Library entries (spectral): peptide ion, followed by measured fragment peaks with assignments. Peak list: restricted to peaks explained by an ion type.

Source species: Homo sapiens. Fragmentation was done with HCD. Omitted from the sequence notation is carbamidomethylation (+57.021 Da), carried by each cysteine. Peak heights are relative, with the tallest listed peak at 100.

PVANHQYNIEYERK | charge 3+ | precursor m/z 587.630
101.072: 10 imm. Q
102.056: 8 imm. E
110.072: 100 imm. H
129.103: 32 y1-H2O
130.086: 18 y1-NH3
136.076: 28 imm. Y
147.113: 10 y1
169.134: 73 a2
197.129: 27 b2
266.126: 17 int(HQ)
303.214: 7 y2
323.145: 7 int(ANH)
324.166: 26 b6^2
451.203: 6 int(ANHQ)
462.719: 30 b8^2
519.270: 10 b5
595.320: 26 y4
647.333: 7 b6
690.334: 9 y10^2
724.367: 37 y5
774.365: 22 y12-NH3^2
782.877: 22 y12^2
832.411: 10 y13^2
837.447: 7 y6
924.438: 5 b8
934.455: 6 y7-NH3
951.482: 18 y7
1114.551: 19 y8
Confidence in the match: confident, 99%

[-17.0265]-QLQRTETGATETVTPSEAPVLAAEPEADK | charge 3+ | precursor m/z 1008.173
147.113: 13 y1
167.083: 5 int(PS-H2O)
185.093: 23 int(PS)
197.130: 18 a2
201.124: 16 int(TV)
288.119: 7 int(ETG)
296.125: 17 int(PSE-H2O)
302.173: 6 int(TVT)
314.136: 51 int(PSE)
333.180: 6 y3
381.251: 5 int(APVL)
385.171: 44 int(PSEA)
415.182: 7 int(TPSE)
484.747: 11 b9^2
526.263: 12 b10-H2O^2
535.267: 12 b10^2
559.275: 75 y5
570.301: 20 y11^2
590.782: 18 b11-H2O^2
641.307: 31 b12-H2O^2
650.314: 17 b12^2
670.302: 6 y6-H2O
688.316: 24 y6
690.845: 32 b13-H2O^2
739.372: 22 b6
741.364: 15 b14-H2O^2
750.374: 54 b14^2
759.355: 28 y7
762.386: 44 y15^2
762.885: 49 y15^2 13C
812.908: 32 y16^2
830.393: 41 y8
840.425: 20 b7
897.444: 5 b8
943.480: 27 y9
968.481: 45 b9
1069.522: 19 b10
1139.597: 100 y11
1198.562: 22 b11
1210.632: 28 y12
1281.599: 31 b12-H2O
1299.616: 15 b12
1398.698: 35 b13
1499.744: 35 b14
1500.751: 39 b14 13C
1523.760: 60 y15
Confidence in the match: confident, 99%

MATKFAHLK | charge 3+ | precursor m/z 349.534
110.072: 47 imm. H
120.082: 11 imm. F
129.103: 100 y1-H2O
130.087: 21 y1-NH3
147.114: 22 y1
175.090: 19 a2
203.086: 3 b2
242.188: 4 y2-H2O
260.199: 20 y2
322.188: 15 int(AHL)
356.173: 47 int(FAH)
363.721: 11 y6-NH3^2
372.233: 9 y6^2
397.259: 19 y3
422.762: 3 y7^2
448.259: 4 int(ATKF)
458.274: 3 y8^2
468.295: 18 y4
469.258: 12 int(FAHL)
484.269: 12 int(KFAH)
615.365: 74 y5
743.464: 17 y6
Confidence in the match: confident, 99%

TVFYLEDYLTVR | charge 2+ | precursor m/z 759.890
120.081: 53 imm. F
136.075: 46 imm. Y
173.128: 100 a2
175.119: 14 y1
201.123: 57 b2
219.149: 6 int(VF-CO)
247.143: 2 int(VF)
249.158: 6 int(YL-CO)
274.187: 8 y2
277.154: 6 int(YL)
283.143: 50 int(FY-CO)
311.139: 23 int(FY)
330.183: 5 b3-H2O
348.191: 21 b3
375.234: 18 y3
424.221: 3 int(FYL)
488.317: 11 y4
651.381: 45 y5
766.407: 33 y6
877.445: 5 y7-H2O
895.451: 49 y7
1008.535: 63 y8
1171.599: 31 y9
1318.671: 28 y10
Confidence in the match: probable, 90%